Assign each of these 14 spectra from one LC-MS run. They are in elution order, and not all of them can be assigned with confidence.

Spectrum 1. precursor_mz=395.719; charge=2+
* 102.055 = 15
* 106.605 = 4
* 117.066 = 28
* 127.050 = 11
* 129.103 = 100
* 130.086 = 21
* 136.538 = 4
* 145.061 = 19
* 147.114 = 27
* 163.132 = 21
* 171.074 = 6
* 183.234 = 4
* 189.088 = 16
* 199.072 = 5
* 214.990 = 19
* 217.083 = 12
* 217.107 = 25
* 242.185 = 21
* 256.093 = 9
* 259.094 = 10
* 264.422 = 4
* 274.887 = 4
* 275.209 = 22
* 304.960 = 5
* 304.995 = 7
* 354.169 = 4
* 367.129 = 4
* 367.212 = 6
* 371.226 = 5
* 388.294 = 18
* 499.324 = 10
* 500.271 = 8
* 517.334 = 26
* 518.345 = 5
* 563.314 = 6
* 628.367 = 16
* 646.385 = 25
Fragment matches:
* 147.114 = y1 +K
* 275.209 = y2 +K
* 388.294 = y3 +L
* 517.334 = y4 +E
* 646.385 = y5 +E
* 367.212 = y6(2+) +S
* 145.061 = b2 +GS
* 129.103 = y1-H2O
* 130.086 = y1-NH3
* 499.324 = y4-H2O
* 628.367 = y5-H2O
* 127.050 = b2-H2O
* 256.093 = b3-H2O
* 117.066 = a2
* 189.088 = int SE-CO
* 199.072 = int SE-H2O
* 217.083 = int SE
* 259.094 = int EE
* 500.271 = int EELK
* 102.055 = E immonium
Suggested sequence: GSEELKK - almost certain, 99%
Formula: C33H59N9O13
Share of listed intensity explained: 73%
Backbone bonds with an ion: 6 of 6
Organism: Mycobacterium tuberculosis

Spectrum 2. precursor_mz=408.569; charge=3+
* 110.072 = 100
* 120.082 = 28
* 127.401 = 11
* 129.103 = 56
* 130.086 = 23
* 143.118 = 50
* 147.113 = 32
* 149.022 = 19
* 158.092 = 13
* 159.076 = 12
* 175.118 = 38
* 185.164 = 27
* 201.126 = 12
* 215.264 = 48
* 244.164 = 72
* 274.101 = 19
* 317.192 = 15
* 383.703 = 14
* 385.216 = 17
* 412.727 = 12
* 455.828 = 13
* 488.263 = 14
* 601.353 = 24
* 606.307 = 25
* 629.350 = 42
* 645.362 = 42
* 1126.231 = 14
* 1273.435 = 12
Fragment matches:
* 147.113 = y1 +K
* 244.164 = y2 +P
* 385.216 = b3 +VRE
* 629.350 = b5 +ML
* 383.703 = b6(2+) +H
* 129.103 = y1-H2O
* 130.086 = y1-NH3
* 110.072 = H immonium
Suggested sequence: VREMLHTLPK - almost certain, 99%
Formula: C54H94N16O14S
Share of listed intensity explained: 44%
Backbone bonds with an ion: 5 of 9
Organism: Mycobacterium tuberculosis

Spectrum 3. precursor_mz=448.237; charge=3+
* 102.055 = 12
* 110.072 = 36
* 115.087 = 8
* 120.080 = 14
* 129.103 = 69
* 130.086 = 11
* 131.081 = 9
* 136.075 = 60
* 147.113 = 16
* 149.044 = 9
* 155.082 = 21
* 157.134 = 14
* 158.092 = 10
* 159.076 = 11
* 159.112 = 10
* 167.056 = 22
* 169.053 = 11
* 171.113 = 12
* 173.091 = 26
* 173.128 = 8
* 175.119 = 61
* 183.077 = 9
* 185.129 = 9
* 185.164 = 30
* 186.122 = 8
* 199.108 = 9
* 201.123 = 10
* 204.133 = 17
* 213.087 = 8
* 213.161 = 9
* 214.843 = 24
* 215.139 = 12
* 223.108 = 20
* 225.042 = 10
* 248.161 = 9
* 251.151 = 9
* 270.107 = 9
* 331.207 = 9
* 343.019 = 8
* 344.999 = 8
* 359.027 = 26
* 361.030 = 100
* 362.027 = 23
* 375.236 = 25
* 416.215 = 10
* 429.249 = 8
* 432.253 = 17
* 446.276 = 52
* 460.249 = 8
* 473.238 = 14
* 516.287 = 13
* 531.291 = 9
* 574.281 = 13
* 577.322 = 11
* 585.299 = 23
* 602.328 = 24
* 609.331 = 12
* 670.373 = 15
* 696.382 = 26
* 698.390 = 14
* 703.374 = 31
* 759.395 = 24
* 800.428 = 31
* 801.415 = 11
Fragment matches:
* 147.113 = y1 +K
* 204.133 = y2 +G
* 416.215 = y4 +PD
* 473.238 = y5 +G
* 574.281 = y6 +T
* 585.299 = b5
* 698.390 = b6 +L
* 129.103 = y1-H2O
* 130.086 = y1-NH3
* 186.122 = y2-H2O
* 102.055 = a1
Suggested sequence: ERELGLATGPDGK - highly likely, 90%
Formula: C56H95N17O21
Share of listed intensity explained: 17%
Backbone bonds with an ion: 7 of 12
Organism: Mycobacterium tuberculosis

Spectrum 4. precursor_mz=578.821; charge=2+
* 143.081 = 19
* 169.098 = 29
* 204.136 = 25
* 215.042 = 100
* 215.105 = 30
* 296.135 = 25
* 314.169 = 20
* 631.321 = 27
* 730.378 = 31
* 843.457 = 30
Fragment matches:
* 631.321 = y7
* 730.378 = y8 +V
* 843.457 = y9 +L
* 215.105 = b2 +VD
* 314.169 = b3 +V
Suggested sequence: VDVLVNNAGGAK - highly likely, 90%
Formula: C49H85N15O17
Share of listed intensity explained: 41%
Backbone bonds with an ion: 4 of 11
Organism: Mycobacterium tuberculosis

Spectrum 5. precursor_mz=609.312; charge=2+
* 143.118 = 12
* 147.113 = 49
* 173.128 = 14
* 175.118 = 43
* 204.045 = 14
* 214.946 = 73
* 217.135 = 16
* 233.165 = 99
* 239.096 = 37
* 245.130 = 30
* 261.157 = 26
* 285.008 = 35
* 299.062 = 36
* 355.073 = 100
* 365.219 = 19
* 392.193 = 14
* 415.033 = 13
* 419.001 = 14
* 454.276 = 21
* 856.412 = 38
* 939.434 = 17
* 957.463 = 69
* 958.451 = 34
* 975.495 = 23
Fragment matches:
* 147.113 = y1 +K
* 454.276 = y4 +HGL
* 856.412 = y8
* 957.463 = y9 +T
* 261.157 = b2 +FL
* 233.165 = a2
Suggested sequence: FLTGTDEHGLK - highly likely, 90%
Formula: C54H84N14O18
Share of listed intensity explained: 36%
Backbone bonds with an ion: 4 of 10
Organism: Mycobacterium tuberculosis

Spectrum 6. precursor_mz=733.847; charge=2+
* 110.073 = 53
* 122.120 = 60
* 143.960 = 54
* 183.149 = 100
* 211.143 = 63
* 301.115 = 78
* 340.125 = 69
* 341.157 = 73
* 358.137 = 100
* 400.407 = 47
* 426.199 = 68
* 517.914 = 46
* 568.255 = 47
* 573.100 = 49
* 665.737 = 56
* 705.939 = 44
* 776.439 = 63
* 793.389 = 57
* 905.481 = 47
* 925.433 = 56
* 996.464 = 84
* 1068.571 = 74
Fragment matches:
* 341.157 = y3 +HAN
* 925.433 = y8
* 996.464 = y9 +A
* 301.115 = b3 +DGQ
* 358.137 = b4 +G
* 340.125 = b4-H2O
* 110.073 = H immonium
Suggested sequence: DGQGIALNEDLHAN - highly likely, 90%
Formula: C60H95N19O24
Share of listed intensity explained: 37%
Backbone bonds with an ion: 5 of 13
Organism: Mycobacterium tuberculosis

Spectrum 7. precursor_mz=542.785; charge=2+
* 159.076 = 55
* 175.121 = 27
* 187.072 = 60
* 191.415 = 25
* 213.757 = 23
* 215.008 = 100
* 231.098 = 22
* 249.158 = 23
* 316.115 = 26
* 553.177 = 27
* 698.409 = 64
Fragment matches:
* 175.121 = y1 +R
* 698.409 = y6
* 187.072 = b2 +DA
* 316.115 = b3 +E
* 159.076 = a2
Suggested sequence: DAEAPLDVVR - highly likely, 90%
Formula: C46H77N13O17
Share of listed intensity explained: 51%
Backbone bonds with an ion: 4 of 9
Organism: Mycobacterium tuberculosis

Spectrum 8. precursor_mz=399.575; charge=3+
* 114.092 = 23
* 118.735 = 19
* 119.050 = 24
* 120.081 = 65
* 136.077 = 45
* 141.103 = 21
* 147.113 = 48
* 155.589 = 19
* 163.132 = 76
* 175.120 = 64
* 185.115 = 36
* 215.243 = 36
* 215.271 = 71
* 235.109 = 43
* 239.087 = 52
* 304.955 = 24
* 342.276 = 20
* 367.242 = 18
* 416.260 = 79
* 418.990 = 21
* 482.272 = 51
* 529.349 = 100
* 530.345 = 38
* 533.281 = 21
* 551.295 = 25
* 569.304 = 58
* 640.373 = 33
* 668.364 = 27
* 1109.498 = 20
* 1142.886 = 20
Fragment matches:
* 175.120 = y1 +R
* 416.260 = y3 +QI
* 529.349 = y4 +L
* 367.242 = b3 +RPL
* 482.272 = b4 +D
* 569.304 = b5 +S
* 668.364 = b6 +V
* 551.295 = b5-H2O
* 640.373 = a6
Suggested sequence: RPLDSVLQIR - almost certain, 99%
Formula: C52H93N17O15
Share of listed intensity explained: 38%
Backbone bonds with an ion: 6 of 9
Organism: Mycobacterium tuberculosis

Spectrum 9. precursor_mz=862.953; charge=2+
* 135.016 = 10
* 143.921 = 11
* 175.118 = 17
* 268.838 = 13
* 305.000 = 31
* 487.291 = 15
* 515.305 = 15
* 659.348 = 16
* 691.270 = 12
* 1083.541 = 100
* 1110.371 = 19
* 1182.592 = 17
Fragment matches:
* 175.118 = y1 +R
* 487.291 = y4 +ALQ
* 1083.541 = y10
* 1182.592 = y11 +V
Suggested sequence: MVAAGLVPETGPDALQR - highly likely, 90%
Formula: C74H125N21O24S
Share of listed intensity explained: 54%
Backbone bonds with an ion: 4 of 16
Organism: Mycobacterium tuberculosis

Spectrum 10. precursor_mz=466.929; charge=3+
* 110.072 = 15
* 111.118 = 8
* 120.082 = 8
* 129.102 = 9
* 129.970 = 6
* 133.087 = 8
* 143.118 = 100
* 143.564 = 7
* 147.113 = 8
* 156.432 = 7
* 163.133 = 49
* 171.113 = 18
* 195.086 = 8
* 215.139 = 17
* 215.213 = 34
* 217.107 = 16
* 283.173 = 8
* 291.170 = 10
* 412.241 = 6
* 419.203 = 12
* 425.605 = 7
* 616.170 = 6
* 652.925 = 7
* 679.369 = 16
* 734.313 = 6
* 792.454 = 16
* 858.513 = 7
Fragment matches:
* 147.113 = y1 +K
* 291.170 = y3 +GS
* 679.369 = y6 +FQL
* 792.454 = y7 +I
* 171.113 = b2 +GI
* 129.102 = y1-H2O
* 143.118 = a2
* 195.086 = int GH
* 110.072 = H immonium
* 120.082 = F immonium
Suggested sequence: GIEIGHIFQLGSK - highly likely, 90%
Formula: C64H103N17O18
Share of listed intensity explained: 49%
Backbone bonds with an ion: 5 of 12
Organism: Mycobacterium tuberculosis

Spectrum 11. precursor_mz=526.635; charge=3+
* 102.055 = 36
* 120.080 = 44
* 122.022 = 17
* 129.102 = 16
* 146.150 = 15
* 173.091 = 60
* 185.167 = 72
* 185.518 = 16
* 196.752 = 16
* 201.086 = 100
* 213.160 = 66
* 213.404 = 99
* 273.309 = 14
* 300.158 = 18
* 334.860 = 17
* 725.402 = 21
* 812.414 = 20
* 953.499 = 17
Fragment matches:
* 725.402 = y7
* 953.499 = y9 +VE
* 201.086 = b2 +AE
* 300.158 = b3 +V
* 129.102 = y1-H2O
* 173.091 = a2
* 102.055 = E immonium
Suggested sequence: AEVLVLVEHAEGALK - highly likely, 90%
Formula: C71H120N18O22
Share of listed intensity explained: 40%
Backbone bonds with an ion: 4 of 14
Organism: Mycobacterium tuberculosis

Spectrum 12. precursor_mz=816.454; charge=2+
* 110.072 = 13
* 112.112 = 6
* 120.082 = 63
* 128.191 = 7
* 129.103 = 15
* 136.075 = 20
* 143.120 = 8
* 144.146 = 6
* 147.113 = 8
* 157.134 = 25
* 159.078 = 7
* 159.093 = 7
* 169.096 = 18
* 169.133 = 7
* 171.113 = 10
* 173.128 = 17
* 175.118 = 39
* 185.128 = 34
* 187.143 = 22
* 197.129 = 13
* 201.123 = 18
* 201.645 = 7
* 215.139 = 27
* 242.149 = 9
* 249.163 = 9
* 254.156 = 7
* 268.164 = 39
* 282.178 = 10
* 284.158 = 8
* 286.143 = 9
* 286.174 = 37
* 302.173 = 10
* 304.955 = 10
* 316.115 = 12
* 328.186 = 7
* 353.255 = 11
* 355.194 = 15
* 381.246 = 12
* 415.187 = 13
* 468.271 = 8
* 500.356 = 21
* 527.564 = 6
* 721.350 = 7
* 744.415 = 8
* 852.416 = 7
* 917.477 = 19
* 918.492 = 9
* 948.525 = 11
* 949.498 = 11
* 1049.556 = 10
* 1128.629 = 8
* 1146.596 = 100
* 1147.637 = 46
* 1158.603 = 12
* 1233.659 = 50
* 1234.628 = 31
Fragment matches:
* 175.118 = y1 +R
* 500.356 = y4 +LVI
* 744.415 = y6 +ED
* 948.525 = y8 +GF
* 1049.556 = y9 +T
* 1146.596 = y10 +P
* 1233.659 = y11 +S
* 185.128 = b2 +AL
* 286.174 = b3 +T
* 268.164 = b3-H2O
* 381.246 = b4-H2O
* 157.134 = a2
* 173.128 = int LS-CO
* 187.143 = int LT-CO
* 197.129 = int LT-H2O
* 201.123 = int LS
* 215.139 = int LT
* 284.158 = int TLS-H2O
* 302.173 = int TLS
* 328.186 = int DLV
* 120.082 = F immonium
Suggested sequence: ALTLSPTGFEDLVIR - almost certain, 99%
Formula: C74H122N18O23
Share of listed intensity explained: 58%
Backbone bonds with an ion: 9 of 14
Organism: Mycobacterium tuberculosis

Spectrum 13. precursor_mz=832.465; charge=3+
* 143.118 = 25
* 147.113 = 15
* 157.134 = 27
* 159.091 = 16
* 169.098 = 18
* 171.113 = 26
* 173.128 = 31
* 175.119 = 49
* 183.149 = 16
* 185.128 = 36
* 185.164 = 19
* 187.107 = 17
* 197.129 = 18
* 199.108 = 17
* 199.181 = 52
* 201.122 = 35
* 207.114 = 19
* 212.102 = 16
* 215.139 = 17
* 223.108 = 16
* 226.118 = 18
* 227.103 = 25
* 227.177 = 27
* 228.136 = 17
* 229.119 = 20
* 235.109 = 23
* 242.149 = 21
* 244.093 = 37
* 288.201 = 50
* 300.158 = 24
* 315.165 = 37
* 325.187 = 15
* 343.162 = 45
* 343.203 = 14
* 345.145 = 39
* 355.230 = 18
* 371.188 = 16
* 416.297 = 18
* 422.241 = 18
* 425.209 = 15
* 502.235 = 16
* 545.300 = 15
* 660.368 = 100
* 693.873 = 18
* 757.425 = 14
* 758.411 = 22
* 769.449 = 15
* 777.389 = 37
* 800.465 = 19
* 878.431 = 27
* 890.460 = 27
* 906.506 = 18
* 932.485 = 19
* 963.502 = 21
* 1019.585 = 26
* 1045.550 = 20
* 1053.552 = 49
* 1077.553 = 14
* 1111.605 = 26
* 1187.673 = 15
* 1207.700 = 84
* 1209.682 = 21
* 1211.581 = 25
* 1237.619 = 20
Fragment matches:
* 175.119 = y1 +R
* 288.201 = y2 +I
* 545.300 = y5 +AAD
* 800.465 = y8 +AAL
* 963.502 = y9 +Y
* 1077.553 = y10 +N
* 229.119 = y4-NH3(2+)
* 758.411 = b15-NH3(2+)
Suggested sequence: KIIESGAIGLEPPLNYAALAADIR - about even, 55% / none of these - about even, 45%

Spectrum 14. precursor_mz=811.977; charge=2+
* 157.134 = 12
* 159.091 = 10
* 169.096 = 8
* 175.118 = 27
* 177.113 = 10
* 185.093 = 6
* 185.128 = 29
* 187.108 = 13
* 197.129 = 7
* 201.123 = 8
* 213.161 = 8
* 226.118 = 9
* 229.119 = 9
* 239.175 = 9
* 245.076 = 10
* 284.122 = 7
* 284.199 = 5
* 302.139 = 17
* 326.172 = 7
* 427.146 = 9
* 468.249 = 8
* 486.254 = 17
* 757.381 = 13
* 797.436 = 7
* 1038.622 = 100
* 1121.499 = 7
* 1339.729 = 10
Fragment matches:
* 175.118 = y1 +R
* 1038.622 = y10
* 185.128 = b2 +LA
* 284.199 = b3 +V
* 486.254 = b5 +SD
* 468.249 = b5-H2O
* 157.134 = a2
* 169.096 = int VS-H2O
* 187.108 = int VS
* 197.129 = int VP
* 201.123 = int VE-CO
* 229.119 = int VE
* 326.172 = int PVE
Suggested sequence: LAVSDVPVELAALIGR - highly likely, 90%
Formula: C73H127N19O22
Share of listed intensity explained: 66%
Backbone bonds with an ion: 5 of 15
Organism: Mycobacterium tuberculosis

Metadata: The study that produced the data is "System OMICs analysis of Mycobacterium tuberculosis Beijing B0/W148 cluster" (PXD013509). The sample material stems from Mycobacterium tuberculosis. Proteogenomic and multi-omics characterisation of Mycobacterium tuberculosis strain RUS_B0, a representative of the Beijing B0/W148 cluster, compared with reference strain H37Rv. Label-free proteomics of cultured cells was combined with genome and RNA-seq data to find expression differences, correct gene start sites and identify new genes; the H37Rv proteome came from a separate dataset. The sample: material: cells; medium: Middlebrook 7H9 with OADC; extract: whole-cell lysate, in-gel trypsin digest. Cleavage enzyme: trypsin. Acquired on Q Exactive.